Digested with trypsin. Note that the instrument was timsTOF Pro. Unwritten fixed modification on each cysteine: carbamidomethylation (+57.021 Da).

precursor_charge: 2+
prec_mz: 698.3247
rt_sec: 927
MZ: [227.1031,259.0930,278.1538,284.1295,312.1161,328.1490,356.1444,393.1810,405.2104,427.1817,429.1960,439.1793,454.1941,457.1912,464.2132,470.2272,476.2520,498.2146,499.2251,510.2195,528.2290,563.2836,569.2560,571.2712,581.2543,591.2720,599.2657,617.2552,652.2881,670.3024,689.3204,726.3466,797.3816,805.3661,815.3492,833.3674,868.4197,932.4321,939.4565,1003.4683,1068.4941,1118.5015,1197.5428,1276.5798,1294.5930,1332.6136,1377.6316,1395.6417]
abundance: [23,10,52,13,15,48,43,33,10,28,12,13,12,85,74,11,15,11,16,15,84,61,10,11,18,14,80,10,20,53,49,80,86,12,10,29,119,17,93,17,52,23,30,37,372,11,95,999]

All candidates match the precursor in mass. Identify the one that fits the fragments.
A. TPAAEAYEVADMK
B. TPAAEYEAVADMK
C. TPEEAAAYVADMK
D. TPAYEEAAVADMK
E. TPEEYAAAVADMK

C, namely TPEEAAAYVADMK. Series b and y, matched ions: 13 for A, 13 for B, 21 for C, 11 for D and 16 for E.

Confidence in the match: 0.99
Annotation: int(PE) = 227.10; int(EE) = 259.09; y2 = 278.15; b3 = 328.15; int(PEE) = 356.14; y3 = 393.18; int(AAYV) = 405.21; int(PEEA) = 427.18; a4 = 429.20; b4-H2O = 439.18; b4 = 457.19; y4 = 464.21; y9(2+) = 470.23; int(PEEAA) = 498.21; b5-H2O = 510.22; b5 = 528.23; y5 = 563.28; int(PEEAAA) = 569.26; a6 = 571.27; b6-H2O = 581.25; b6 = 599.27; b7-H2O = 652.29; b7 = 670.30; p-H2O(2+) = 689.32; y6 = 726.35; y7 = 797.38; a8 = 805.37; b8-H2O = 815.35; b8 = 833.37; y8 = 868.42; b9 = 932.43; y9 = 939.46; b10 = 1003.47; y10 = 1068.49; b11 = 1118.50; y11 = 1197.54; y12-H2O = 1276.58; y12 = 1294.59; p = 1395.64